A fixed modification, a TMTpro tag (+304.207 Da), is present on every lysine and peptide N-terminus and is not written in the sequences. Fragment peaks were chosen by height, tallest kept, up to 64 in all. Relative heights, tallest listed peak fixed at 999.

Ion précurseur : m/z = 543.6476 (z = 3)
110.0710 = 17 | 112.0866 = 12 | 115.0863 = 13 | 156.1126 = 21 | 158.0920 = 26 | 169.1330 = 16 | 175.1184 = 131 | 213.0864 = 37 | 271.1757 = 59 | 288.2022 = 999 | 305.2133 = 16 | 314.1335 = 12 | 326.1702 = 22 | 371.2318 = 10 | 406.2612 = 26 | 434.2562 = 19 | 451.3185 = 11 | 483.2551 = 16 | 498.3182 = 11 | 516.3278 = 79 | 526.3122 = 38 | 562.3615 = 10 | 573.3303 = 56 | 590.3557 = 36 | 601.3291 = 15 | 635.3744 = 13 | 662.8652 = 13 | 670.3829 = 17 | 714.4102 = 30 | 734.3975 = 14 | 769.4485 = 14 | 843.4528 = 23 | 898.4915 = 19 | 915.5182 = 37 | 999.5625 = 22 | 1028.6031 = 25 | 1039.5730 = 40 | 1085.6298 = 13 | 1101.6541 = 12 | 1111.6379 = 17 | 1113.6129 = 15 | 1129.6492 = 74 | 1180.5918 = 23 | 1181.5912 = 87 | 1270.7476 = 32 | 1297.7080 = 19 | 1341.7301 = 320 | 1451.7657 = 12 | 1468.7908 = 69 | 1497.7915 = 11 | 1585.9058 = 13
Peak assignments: 175.1184 is y1+ +R | 288.2022 is y2+ +L | 601.3291 is y5+ +TPD | 714.4102 is y6+ +L | 843.4528 is y7+ +E | 1039.5730 is y9+ +PV | 434.2562 is b1+ +E | 590.3557 is b2+ +R | 915.5182 is b5+ +PVE | 1028.6031 is b6+ +L | 1129.6492 is b7+ +T | 1341.7301 is b9+ +PD | 158.0920 is y1-NH3+ | 271.1757 is y2-NH3+ | 483.2551 is y4-NH3+ | 573.3303 is b2-NH3+ | 670.3829 is b3-NH3+ | 769.4485 is b4-NH3+ | 898.4915 is b5-NH3+ | 1111.6379 is b7-H2O+ | 406.2612 is a1+ | 562.3615 is a2+ | 1101.6541 is a7+ | 213.0864 is PD internal | 314.1335 is TPD internal | 326.1702 is PVE internal | 112.0866 is Imm-R-NH3 | 305.2133 is whole tag
Peptide: ERPVELTPDLR
How sure: firm
Modifications: only the fixed ones | Calculated mass: 1627.9218 Da | Error: -0.5 ppm | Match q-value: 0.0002 | Species: Mus musculus | Residues the ladder does not order: P3-V4, P8-D9

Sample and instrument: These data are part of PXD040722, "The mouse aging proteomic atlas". This sample is of Mus musculus origin. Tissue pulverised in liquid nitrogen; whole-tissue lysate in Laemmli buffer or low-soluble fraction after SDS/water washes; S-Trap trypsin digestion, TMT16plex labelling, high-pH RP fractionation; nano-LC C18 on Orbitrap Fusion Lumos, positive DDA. Experimental condition: strain: C57BL/6J; genotype: wild type; mixed in run: ages 6, 15, 24 and 30 months. Proteolytic enzyme: trypsin. MS/MS acquired on Orbitrap Fusion Lumos.